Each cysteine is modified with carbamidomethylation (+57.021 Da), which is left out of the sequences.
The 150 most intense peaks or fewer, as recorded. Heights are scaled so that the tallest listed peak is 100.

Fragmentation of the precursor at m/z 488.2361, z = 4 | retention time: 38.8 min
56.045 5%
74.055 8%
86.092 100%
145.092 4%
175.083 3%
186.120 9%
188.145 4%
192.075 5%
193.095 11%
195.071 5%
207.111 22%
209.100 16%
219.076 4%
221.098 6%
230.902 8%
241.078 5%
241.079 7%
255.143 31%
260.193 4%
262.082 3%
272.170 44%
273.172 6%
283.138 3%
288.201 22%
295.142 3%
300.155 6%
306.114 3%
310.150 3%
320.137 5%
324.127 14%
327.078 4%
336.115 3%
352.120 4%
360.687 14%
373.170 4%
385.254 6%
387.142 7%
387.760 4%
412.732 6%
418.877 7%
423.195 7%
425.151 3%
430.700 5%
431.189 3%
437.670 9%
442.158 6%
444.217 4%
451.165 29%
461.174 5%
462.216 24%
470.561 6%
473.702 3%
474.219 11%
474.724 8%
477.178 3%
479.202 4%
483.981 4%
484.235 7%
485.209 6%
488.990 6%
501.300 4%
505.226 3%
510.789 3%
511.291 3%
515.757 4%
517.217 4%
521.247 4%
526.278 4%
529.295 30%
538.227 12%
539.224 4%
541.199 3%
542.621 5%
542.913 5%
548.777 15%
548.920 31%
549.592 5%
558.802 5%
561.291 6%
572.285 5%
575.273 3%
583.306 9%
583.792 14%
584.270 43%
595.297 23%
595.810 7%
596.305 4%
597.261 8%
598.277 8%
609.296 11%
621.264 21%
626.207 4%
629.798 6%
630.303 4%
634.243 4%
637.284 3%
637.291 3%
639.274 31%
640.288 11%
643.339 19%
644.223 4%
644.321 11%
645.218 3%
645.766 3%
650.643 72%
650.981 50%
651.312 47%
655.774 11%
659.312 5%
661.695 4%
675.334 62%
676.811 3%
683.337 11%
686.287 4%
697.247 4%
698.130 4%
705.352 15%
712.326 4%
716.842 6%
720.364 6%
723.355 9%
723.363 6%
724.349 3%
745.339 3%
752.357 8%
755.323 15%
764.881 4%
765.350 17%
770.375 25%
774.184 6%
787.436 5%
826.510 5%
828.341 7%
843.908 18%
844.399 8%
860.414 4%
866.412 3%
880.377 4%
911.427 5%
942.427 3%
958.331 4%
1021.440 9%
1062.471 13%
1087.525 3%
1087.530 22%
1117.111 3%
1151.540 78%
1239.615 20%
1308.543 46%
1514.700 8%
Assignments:
272.170  y2+ +PR
595.297  y5+ +GEH
723.355  y6+ +Q
860.414  y7+ +H
474.219  y8++ +S
1062.471  y9+ +D
597.261  y10++ +M
1308.543  y11+ +D
584.270  y15+++
911.427  y16++ +A
529.295  b5+
255.143  y2-NH3+
521.247  y4-NH3+
705.352  y6-H2O+
645.766  y11-H2O++
483.981  parent-NH3++++
650.643  parent+++
273.172  y2+ M+1
474.724  y8++ M+1
484.235  parent-NH3++++ M+1
596.305  y5+ M+1
650.981  parent+++ M+1
651.312  parent+++ M+2
Potential peptides:
* KASELIDMDSHQGEHPR	near certain
Mods: none
Calculated mass: 1948.9061 Da
Intensity explained: 29%
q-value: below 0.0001
Protein: glutamate formimidoyltransferase (CPM_0208, A0A1N5SIF3)
Stretches of unproven order: S3-L5, G13-H15, P16-R17

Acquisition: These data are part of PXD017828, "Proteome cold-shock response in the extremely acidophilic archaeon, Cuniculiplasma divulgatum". The sample derives from Cuniculiplasma divulgatum. Experimental condition: strain: S5 (JCM 30642T); material: cells; medium: modified DSMZ medium 88. Proteolytic enzyme: trypsin.